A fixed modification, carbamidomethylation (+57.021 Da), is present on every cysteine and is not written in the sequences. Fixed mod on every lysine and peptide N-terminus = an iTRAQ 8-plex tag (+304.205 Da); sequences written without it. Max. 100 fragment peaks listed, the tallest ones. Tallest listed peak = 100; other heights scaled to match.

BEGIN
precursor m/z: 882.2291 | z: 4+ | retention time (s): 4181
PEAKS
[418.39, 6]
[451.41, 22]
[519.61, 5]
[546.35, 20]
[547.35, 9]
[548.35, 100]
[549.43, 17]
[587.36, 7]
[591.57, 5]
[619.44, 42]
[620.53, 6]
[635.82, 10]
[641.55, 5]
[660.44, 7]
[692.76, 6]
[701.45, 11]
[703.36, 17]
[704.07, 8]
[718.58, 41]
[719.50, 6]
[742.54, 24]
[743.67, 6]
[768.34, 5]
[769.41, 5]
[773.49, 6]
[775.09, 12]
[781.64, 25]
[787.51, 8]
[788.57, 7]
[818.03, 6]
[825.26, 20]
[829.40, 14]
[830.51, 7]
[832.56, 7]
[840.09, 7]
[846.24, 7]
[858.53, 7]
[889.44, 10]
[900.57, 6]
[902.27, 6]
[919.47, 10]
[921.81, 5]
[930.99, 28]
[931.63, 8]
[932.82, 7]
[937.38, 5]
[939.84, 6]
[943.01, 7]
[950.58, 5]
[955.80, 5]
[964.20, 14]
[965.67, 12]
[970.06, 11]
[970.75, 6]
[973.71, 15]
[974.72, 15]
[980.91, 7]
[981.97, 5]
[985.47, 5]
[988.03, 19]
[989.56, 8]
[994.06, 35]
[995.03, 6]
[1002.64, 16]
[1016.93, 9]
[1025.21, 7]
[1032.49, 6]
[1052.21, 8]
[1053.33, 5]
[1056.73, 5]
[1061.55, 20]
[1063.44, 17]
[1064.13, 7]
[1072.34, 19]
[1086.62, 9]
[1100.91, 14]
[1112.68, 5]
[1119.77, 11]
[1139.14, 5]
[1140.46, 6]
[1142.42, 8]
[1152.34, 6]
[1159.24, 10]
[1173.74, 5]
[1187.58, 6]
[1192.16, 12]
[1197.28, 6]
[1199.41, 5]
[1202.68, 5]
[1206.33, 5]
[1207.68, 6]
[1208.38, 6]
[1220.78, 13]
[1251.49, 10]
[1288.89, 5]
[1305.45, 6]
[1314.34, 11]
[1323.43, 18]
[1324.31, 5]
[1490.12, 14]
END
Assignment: no confident match
Measured neutral mass: 3524.887 Da

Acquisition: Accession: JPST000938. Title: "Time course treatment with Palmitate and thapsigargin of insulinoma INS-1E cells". The sample comes from Rattus rattus. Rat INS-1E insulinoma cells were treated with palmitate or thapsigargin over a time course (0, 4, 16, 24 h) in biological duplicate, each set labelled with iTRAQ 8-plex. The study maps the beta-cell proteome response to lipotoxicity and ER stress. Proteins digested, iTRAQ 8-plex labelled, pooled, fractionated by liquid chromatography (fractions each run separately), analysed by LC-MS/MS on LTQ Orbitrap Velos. Sample conditions: material: INS-1E insulinoma cells; strain: INS-1E. Peptides were produced with trypsin as the protease. Mass spectrometer LTQ Orbitrap Velos, fragmentation CID. Fragment masses are of low resolution, good to about 0.5 m/z.